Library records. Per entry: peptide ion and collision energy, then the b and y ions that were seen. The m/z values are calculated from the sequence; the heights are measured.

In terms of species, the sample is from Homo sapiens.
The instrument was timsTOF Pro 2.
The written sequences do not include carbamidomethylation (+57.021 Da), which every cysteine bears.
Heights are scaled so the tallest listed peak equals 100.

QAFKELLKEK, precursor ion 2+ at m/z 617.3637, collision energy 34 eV
mz:276.155, I:44, ion:y_2; mz:404.250, I:100, ion:y_3; mz:517.334, I:47, ion:y_4; mz:604.309, I:41, ion:b_5; mz:630.419, I:38, ion:y_5; mz:717.393, I:37, ion:b_6
mz:759.461, I:25, ion:y_6; mz:887.556, I:52, ion:y_7; mz:958.572, I:24, ion:b_8; mz:1034.625, I:19, ion:y_8; mz:1087.615, I:9, ion:b_9; mz:1105.662, I:23, ion:y_9

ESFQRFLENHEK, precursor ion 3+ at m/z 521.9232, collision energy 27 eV
mz:264.132, I:35, ion:y_4^2; mz:276.155, I:10, ion:y_2; mz:328.654, I:27, ion:y_5^2; mz:385.196, I:23, ion:y_6^2; mz:413.214, I:32, ion:y_3; mz:454.735, I:24, ion:b_7^2
mz:458.730, I:27, ion:y_7^2; mz:519.256, I:22, ion:b_8^2; mz:527.257, I:75, ion:y_4; mz:536.780, I:99, ion:y_8^2; mz:600.810, I:49, ion:y_9^2; mz:644.807, I:31, ion:b_10^2
mz:648.310, I:28, ion:b_5; mz:656.300, I:100, ion:y_5; mz:674.344, I:75, ion:y_10^2; mz:709.328, I:23, ion:b_11^2; mz:717.860, I:62, ion:y_11^2; mz:769.384, I:24, ion:y_6
mz:795.378, I:11, ion:b_6; mz:908.462, I:16, ion:b_7; mz:916.452, I:18, ion:y_7; mz:1037.505, I:10, ion:b_8; mz:1072.553, I:6, ion:y_8; mz:1151.548, I:13, ion:b_9

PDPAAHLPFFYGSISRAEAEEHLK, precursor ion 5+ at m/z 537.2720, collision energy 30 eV
mz:295.140, I:21, ion:b_6^2; mz:351.682, I:69, ion:b_7^2; mz:381.177, I:47, ion:b_4; mz:397.256, I:57, ion:y_3; mz:452.214, I:42, ion:b_5; mz:473.743, I:37, ion:b_9^2
mz:547.277, I:81, ion:b_10^2; mz:585.299, I:64, ion:y_10^2; mz:589.273, I:48, ion:b_6; mz:641.841, I:14, ion:y_11^2; mz:685.357, I:72, ion:y_12^2; mz:702.357, I:25, ion:b_7
mz:713.868, I:100, ion:y_13^2; mz:795.400, I:92, ion:y_14^2; mz:868.934, I:40, ion:y_15^2; mz:878.944, I:66, ion:b_16^2; mz:942.468, I:65, ion:y_16^2; mz:946.478, I:38, ion:b_9
mz:1082.559, I:8, ion:y_9

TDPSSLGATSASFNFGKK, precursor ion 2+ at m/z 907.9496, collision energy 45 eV
mz:314.135, I:84, ion:b_3; mz:332.229, I:93, ion:y_3; mz:401.167, I:67, ion:b_4; mz:479.298, I:44, ion:y_4; mz:488.199, I:64, ion:b_5; mz:593.341, I:47, ion:y_5
mz:601.283, I:100, ion:b_6; mz:658.304, I:73, ion:b_7; mz:729.341, I:20, ion:b_8; mz:740.409, I:54, ion:y_6; mz:827.441, I:53, ion:y_7; mz:830.389, I:26, ion:b_9
mz:898.478, I:78, ion:y_8; mz:917.421, I:30, ion:b_10; mz:985.510, I:18, ion:y_9; mz:1075.490, I:44, ion:b_12; mz:1086.558, I:64, ion:y_10; mz:1157.595, I:27, ion:y_11
mz:1214.616, I:68, ion:y_12; mz:1327.700, I:29, ion:y_13; mz:1336.602, I:49, ion:b_14; mz:1414.733, I:28, ion:y_14; mz:1668.786, I:39, ion:b_17

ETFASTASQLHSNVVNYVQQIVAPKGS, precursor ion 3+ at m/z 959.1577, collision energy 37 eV
mz:291.166, I:29, ion:y_3; mz:378.166, I:28, ion:b_3; mz:388.219, I:100, ion:y_4; mz:449.203, I:26, ion:b_4; mz:459.256, I:71, ion:y_5; mz:513.801, I:49, ion:y_10^2
mz:536.235, I:42, ion:b_5; mz:558.325, I:35, ion:y_6; mz:595.332, I:32, ion:y_11^2; mz:652.354, I:52, ion:y_12^2; mz:671.409, I:19, ion:y_7; mz:687.818, I:23, ion:b_13^2
mz:701.888, I:33, ion:y_13^2; mz:708.320, I:17, ion:b_7; mz:737.352, I:52, ion:b_14^2; mz:786.886, I:45, ion:b_15^2; mz:799.467, I:27, ion:y_8; mz:843.908, I:40, ion:b_16^2
mz:920.489, I:39, ion:y_17^2; mz:925.439, I:69, ion:b_17^2; mz:927.526, I:46, ion:y_9; mz:974.974, I:35, ion:b_18^2; mz:977.031, I:45, ion:y_18^2; mz:1026.594, I:24, ion:y_10
mz:1036.495, I:28, ion:b_10; mz:1039.003, I:33, ion:b_19^2; mz:1041.061, I:39, ion:y_19^2; mz:1084.577, I:33, ion:y_20^2; mz:1103.032, I:25, ion:b_20^2; mz:1120.095, I:39, ion:y_21^2
mz:1159.574, I:36, ion:b_21^2; mz:1170.619, I:38, ion:y_22^2; mz:1189.658, I:23, ion:y_11; mz:1209.108, I:73, ion:b_22^2; mz:1214.135, I:33, ion:y_23^2; mz:1244.627, I:25, ion:b_23^2
mz:1249.654, I:32, ion:y_24^2; mz:1260.585, I:42, ion:b_12; mz:1303.700, I:15, ion:y_12; mz:1374.628, I:4, ion:b_13; mz:1402.769, I:30, ion:y_13; mz:1473.697, I:13, ion:b_14
mz:1572.765, I:12, ion:b_15

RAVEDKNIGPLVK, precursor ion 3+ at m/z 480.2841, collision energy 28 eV
mz:246.181, I:57, ion:y_2; mz:327.214, I:55, ion:b_3; mz:407.214, I:67, ion:b_7^2; mz:434.784, I:45, ion:y_8^2; mz:456.257, I:68, ion:b_4; mz:456.318, I:92, ion:y_4
mz:463.756, I:61, ion:b_8^2; mz:492.267, I:100, ion:b_9^2; mz:492.298, I:42, ion:y_9^2; mz:513.340, I:44, ion:y_5; mz:540.793, I:51, ion:b_10^2; mz:571.283, I:85, ion:b_5
mz:597.336, I:44, ion:b_11^2; mz:626.424, I:81, ion:y_6; mz:699.378, I:47, ion:b_6; mz:740.466, I:79, ion:y_7; mz:813.421, I:20, ion:b_7; mz:926.505, I:50, ion:b_8
mz:983.527, I:42, ion:b_9; mz:983.588, I:22, ion:y_9

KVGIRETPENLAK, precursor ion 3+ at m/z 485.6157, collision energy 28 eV
mz:218.150, I:34, ion:y_2; mz:392.737, I:38, ion:b_7^2; mz:445.277, I:37, ion:y_4; mz:451.235, I:30, ion:y_8^2; mz:505.785, I:39, ion:b_9^2; mz:562.807, I:75, ion:b_10^2
mz:585.828, I:34, ion:y_10^2; mz:614.338, I:100, ion:y_11^2; mz:619.349, I:31, ion:b_11^2; mz:663.872, I:69, ion:y_12^2; mz:671.372, I:30, ion:y_6; mz:772.420, I:30, ion:y_7
mz:784.468, I:23, ion:b_7; mz:901.463, I:19, ion:y_8; mz:1010.563, I:20, ion:b_9; mz:1057.564, I:22, ion:y_9; mz:1124.606, I:12, ion:b_10

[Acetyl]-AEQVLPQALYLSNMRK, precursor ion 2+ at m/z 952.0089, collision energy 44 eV
mz:371.156, I:83, ion:b_3; mz:470.225, I:73, ion:b_4; mz:583.309, I:63, ion:b_5; mz:635.329, I:51, ion:y_5; mz:748.413, I:24, ion:y_6; mz:879.457, I:35, ion:b_8
mz:1095.598, I:52, ion:y_9; mz:1320.709, I:100, ion:y_11

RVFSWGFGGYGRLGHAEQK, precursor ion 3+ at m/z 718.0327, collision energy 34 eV
mz:275.171, I:43, ion:y_2; mz:404.214, I:48, ion:y_3; mz:440.727, I:61, ion:b_7^2; mz:497.748, I:56, ion:b_9^2; mz:579.804, I:65, ion:y_10^2; mz:636.826, I:63, ion:y_12^2
mz:669.331, I:56, ion:y_6; mz:685.841, I:47, ion:b_12^2; mz:710.360, I:31, ion:y_13^2; mz:733.378, I:12, ion:b_6; mz:770.894, I:51, ion:b_14^2; mz:782.416, I:30, ion:y_7
mz:839.423, I:38, ion:b_15^2; mz:874.942, I:56, ion:b_16^2; mz:875.426, I:69, ion:y_16^2; mz:937.468, I:41, ion:b_8; mz:939.463, I:100, ion:b_17^2; mz:994.489, I:40, ion:b_9
mz:1003.493, I:69, ion:b_18^2; mz:1215.623, I:17, ion:y_11

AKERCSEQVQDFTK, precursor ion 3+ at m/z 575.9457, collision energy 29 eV
mz:495.227, I:87, ion:b_8^2; mz:510.256, I:49, ion:y_4; mz:608.791, I:59, ion:b_10^2; mz:621.277, I:34, ion:y_10^2; mz:638.314, I:66, ion:y_5; mz:666.304, I:22, ion:b_11^2
mz:699.328, I:100, ion:y_11^2; mz:737.383, I:54, ion:y_6; mz:827.896, I:67, ion:y_13^2; mz:861.388, I:59, ion:b_7; mz:994.484, I:33, ion:y_8

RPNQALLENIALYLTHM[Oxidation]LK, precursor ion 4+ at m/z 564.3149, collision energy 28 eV
mz:284.154, I:69, ion:b_5^2; mz:368.204, I:54, ion:b_3; mz:496.263, I:37, ion:b_4; mz:518.780, I:88, ion:b_9^2; mz:544.291, I:51, ion:y_4; mz:567.300, I:68, ion:b_5
mz:610.841, I:46, ion:b_11^2; mz:645.339, I:38, ion:y_5; mz:666.871, I:78, ion:y_11^2; mz:667.383, I:70, ion:b_12^2; mz:680.384, I:58, ion:b_6; mz:731.392, I:100, ion:y_12^2
mz:758.423, I:93, ion:y_6; mz:787.934, I:86, ion:y_13^2; mz:793.468, I:17, ion:b_7; mz:844.476, I:36, ion:y_14^2; mz:921.486, I:6, ion:y_7; mz:924.510, I:57, ion:b_16^2
mz:1036.553, I:42, ion:b_9; mz:1105.607, I:36, ion:y_9

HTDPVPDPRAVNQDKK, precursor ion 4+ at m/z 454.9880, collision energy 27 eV
mz:239.114, I:28, ion:b_2; mz:275.208, I:38, ion:y_2; mz:354.141, I:41, ion:b_3; mz:390.235, I:27, ion:y_3; mz:451.194, I:40, ion:b_4; mz:528.301, I:54, ion:y_9^2
mz:550.262, I:50, ion:b_5; mz:585.815, I:37, ion:y_10^2; mz:593.304, I:27, ion:b_11^2; mz:632.336, I:24, ion:y_5; mz:634.341, I:100, ion:y_11^2; mz:762.342, I:24, ion:b_7
mz:771.868, I:36, ion:b_14^2; mz:789.915, I:43, ion:y_14^2; mz:802.442, I:33, ion:y_7; mz:958.543, I:34, ion:y_8; mz:1055.596, I:10, ion:y_9

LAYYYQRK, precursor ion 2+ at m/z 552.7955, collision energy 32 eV
mz:348.192, I:27, ion:b_3; mz:431.272, I:48, ion:y_3; mz:511.255, I:23, ion:b_4; mz:594.336, I:100, ion:y_4; mz:757.399, I:69, ion:y_5; mz:920.462, I:96, ion:y_6
mz:958.478, I:18, ion:b_7; mz:991.500, I:37, ion:y_7

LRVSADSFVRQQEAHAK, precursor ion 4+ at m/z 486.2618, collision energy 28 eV
mz:270.192, I:26, ion:b_2; mz:321.682, I:40, ion:b_6^2; mz:355.209, I:21, ion:y_3; mz:369.261, I:25, ion:b_3; mz:426.246, I:13, ion:y_4; mz:456.293, I:23, ion:b_4
mz:484.257, I:28, ion:y_8^2; mz:527.330, I:51, ion:b_5; mz:533.791, I:100, ion:y_9^2; mz:555.289, I:18, ion:y_5; mz:607.325, I:49, ion:y_10^2; mz:630.346, I:20, ion:b_11^2
mz:642.357, I:77, ion:b_6; mz:650.841, I:56, ion:y_11^2; mz:683.347, I:12, ion:y_6; mz:694.376, I:14, ion:b_12^2; mz:708.355, I:31, ion:y_12^2; mz:729.389, I:33, ion:b_7
mz:743.873, I:27, ion:y_13^2; mz:787.390, I:25, ion:y_14^2; mz:794.416, I:19, ion:b_14^2; mz:811.406, I:12, ion:y_7; mz:876.457, I:11, ion:b_8